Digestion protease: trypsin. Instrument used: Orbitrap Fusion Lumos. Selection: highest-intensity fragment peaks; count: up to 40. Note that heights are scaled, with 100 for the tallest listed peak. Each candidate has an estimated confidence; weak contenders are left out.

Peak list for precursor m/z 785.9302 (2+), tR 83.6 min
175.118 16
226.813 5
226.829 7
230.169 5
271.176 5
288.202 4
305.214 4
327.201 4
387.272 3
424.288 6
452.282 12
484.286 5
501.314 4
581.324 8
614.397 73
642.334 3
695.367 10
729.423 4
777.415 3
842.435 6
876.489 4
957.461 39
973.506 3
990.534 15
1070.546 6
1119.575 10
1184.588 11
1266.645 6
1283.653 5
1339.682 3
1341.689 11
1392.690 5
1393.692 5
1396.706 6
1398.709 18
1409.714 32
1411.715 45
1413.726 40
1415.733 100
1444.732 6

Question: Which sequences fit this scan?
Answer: [TMTpro]-FENFDINVLR
How sure: 99%

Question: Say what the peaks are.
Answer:
175.12: y1
271.18: y2-17
288.20: y2
305.21: intact tag
327.20: int. INV
387.27: y3
424.29: a1
452.28: b1
484.29: y4-17
501.31: y4
581.32: b2
614.40: y5
695.37: b3
729.42: y6
777.42: prec-17^2
842.44: b4
876.49: y7
957.46: b5
973.51: y8-17
990.53: y8
1070.55: b6
1119.58: y9
1184.59: b7
1283.65: b8

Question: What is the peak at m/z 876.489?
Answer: Peak at m/z 876.489, assigned y7: the last 7 residues (FDINVLR), charge 1+.

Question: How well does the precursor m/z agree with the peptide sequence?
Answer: Calculated m/z 785.9311 implies an error of -1.1 ppm.